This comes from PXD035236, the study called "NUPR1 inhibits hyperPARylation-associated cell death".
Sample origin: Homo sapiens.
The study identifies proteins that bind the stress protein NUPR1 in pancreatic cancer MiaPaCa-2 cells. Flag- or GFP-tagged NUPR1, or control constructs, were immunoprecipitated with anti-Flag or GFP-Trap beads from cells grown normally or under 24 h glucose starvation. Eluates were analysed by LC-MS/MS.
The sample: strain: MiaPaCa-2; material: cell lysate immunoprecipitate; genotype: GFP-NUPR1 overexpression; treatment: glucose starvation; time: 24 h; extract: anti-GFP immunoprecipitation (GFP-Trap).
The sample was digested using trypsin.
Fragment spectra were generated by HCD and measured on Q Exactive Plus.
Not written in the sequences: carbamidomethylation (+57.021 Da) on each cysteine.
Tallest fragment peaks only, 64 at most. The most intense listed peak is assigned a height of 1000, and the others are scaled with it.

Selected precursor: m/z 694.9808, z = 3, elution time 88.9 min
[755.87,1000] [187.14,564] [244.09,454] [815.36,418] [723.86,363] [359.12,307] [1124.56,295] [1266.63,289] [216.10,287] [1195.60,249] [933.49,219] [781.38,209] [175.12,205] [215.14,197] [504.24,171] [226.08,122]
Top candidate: NEDVDPM[Oxidation]AASAEYELEKR
How sure: probable
Mods: oxidation on M7; Theoretical neutral mass: 2081.9212 Da; Protein: Neurabin-2 (PPP1R9B, Q96SB3); Residues: 471-488; Order not shown by the fragments: N1-E2, V4-D5, P6-M7, S10-K17
Marked peaks: 175.12 is y1, 216.10 is a2, 226.08 is b2-H2O, 244.09 is b2, 359.12 is b3, 755.87 is y13 2+, 1124.56 is y9, 1195.60 is y10, 1266.63 is y11